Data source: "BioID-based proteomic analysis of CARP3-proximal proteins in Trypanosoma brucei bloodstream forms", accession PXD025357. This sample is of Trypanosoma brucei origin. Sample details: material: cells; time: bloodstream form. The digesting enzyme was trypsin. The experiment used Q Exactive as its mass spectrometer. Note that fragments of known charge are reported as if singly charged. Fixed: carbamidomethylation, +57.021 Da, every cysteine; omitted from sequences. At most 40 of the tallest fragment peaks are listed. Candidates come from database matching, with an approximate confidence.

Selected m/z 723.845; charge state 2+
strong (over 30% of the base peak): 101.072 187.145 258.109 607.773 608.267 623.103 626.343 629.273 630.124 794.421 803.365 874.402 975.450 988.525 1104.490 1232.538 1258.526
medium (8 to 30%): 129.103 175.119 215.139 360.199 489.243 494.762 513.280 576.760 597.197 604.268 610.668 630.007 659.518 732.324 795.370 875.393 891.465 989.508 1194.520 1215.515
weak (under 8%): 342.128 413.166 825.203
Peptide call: TLQETAAQDEGQR [very strong]
PTMs: none; Molecular formula: C57H95N19O25; Matched intensity: 59%; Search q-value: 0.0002; Source protein: RNA-binding protein RBP14, putative (Tb06.4F7.570, Q585Y5); Protein's organism: Trypanosoma brucei; Neutral mass: 1445.675 Da
Assignments: 101.07: immonium Q, 175.12: y_1, 187.15: a_2, 215.14: b_2, 258.11: internal-QE, 360.20: y_3, 489.24: y_4, 604.27: y_5, 607.77: y_11-H2O^2, 608.27: y_11-NH3^2, 732.32: y_6, 803.37: y_7, 874.40: y_8, 975.45: y_9, 1104.49: y_10, 1215.52: y_11-NH3